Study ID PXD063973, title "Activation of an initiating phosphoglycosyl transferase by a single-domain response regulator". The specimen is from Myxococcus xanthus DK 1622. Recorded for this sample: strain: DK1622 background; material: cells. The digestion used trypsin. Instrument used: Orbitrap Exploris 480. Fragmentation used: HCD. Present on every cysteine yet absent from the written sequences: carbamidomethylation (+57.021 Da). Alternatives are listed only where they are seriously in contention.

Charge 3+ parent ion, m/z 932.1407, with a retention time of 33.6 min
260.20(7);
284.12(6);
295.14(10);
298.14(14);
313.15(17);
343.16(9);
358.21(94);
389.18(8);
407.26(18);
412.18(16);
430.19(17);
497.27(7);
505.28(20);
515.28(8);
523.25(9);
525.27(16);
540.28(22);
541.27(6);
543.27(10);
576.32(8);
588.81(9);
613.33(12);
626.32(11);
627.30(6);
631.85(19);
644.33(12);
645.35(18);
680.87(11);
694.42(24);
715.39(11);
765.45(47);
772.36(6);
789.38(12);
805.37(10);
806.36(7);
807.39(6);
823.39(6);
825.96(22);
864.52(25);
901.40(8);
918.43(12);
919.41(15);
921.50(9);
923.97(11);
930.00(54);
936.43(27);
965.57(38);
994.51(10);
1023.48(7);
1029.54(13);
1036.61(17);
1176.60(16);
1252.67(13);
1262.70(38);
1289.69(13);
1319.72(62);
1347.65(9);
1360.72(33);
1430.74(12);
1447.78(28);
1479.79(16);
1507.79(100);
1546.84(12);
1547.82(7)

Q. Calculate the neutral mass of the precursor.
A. Result 2793.400 Da; calc: (m/z − 1.00728) × 3.

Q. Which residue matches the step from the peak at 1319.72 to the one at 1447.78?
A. Delta = 128.06; match: glutamine (Q) (residue mass 128.06).

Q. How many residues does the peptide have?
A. Number of residues: 26.

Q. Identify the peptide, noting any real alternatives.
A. NLDSITYEPSQVQGPEATVASTVFIK
Probability correct: 0.99

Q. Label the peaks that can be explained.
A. y2 at 260.20; internal-GPE at 284.12; internal-PSQ-18 at 295.14; internal-PEA at 298.14; internal-PSQ at 313.15; b3 at 343.16; y3 at 407.26; b4-18 at 412.18; b4 at 430.19; b5-18 at 525.27; internal-PSQVQ at 540.28; b5 at 543.27; b6-18 at 626.32; b6-17 at 627.30; y12^2+ at 631.85; b6 at 644.33; y6 at 694.42; y14-18^2+ at 715.39; y7 at 765.45; b7-18 at 789.38; b7 at 807.39; y8 at 864.52; b8-18 at 918.43; b8-17 at 919.41; y18-17^2+ at 921.50; y18^2+ at 930.00; b8 at 936.43; y9 at 965.57; y19^2+ at 994.51; y10 at 1036.61; y12 at 1262.70; y13 at 1319.72; b12 at 1347.65; y14-17 at 1430.74; y14 at 1447.78; y15 at 1546.84
Probably mixed in: VDRIEPYGVFLAFPGGK, charge 2, m/z 933.00; its peaks: y4 at 358.21; y5 at 505.28; y6 at 576.32; b5 at 613.33; b9 at 1029.54; b10 at 1176.60; y12 at 1252.67; b11 at 1289.69; b12 at 1360.72; b13 at 1507.79